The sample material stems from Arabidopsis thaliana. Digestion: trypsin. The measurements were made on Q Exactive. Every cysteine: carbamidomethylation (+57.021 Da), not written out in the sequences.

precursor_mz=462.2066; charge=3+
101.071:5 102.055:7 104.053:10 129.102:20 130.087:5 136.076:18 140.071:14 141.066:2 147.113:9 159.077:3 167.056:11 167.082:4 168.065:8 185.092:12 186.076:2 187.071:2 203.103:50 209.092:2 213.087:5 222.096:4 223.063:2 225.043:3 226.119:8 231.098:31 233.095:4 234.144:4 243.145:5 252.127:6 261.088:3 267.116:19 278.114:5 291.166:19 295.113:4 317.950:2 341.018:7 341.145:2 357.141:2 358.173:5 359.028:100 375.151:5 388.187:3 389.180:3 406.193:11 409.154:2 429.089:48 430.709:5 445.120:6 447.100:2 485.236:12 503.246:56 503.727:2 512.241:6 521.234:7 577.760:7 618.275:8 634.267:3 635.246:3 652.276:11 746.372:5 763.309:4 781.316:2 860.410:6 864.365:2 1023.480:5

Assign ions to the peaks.
147.113: y1 +K; 234.144: y2 +S; 291.166: y3 +G; 406.193: y4 +N[Deamidated]; 503.246: y5 +P; 252.127: y5^2; 618.275: y6 +D; 746.372: y7 +K; 860.410: y8 +N; 430.709: y8^2; 1023.480: y9 +Y; 512.241: y9^2; 577.760: y10^2 +M; 231.098: b2 +TE; 129.102: y1-H2O; 130.087: y1-NH3; 388.187: y4-H2O; 485.236: y5-H2O; 503.727: y9-NH3^2; 213.087: b2-H2O; 203.103: a2; 233.095: int EM-CO; 243.145: int NK; 261.088: int EM; 267.116: int MY-CO; 278.114: int YN; 295.113: int MY; 357.141: int PN[Deamidated]GS; 358.173: int NKD; 409.154: int MYN; 521.234: int YNKD; 102.055: imm E; 104.053: imm M; 136.076: imm Y

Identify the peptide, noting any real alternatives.
1. TEMYNKDPN[Deamidated]GSK 0.99

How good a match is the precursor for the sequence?
Expected m/z 462.2065; deviation +0.2 ppm.

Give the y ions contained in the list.
y1, y2, y3, y4, y5, y6, y7, y8, y9 and y10.

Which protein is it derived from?
Protein CANDIDATE G-PROTEIN COUPLED RECEPTOR 7 (CAND7, F4JY11), residues 154 to 165 (not unique: other genes encoding it, 1).

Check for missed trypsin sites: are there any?
The peptide has 1, after K6.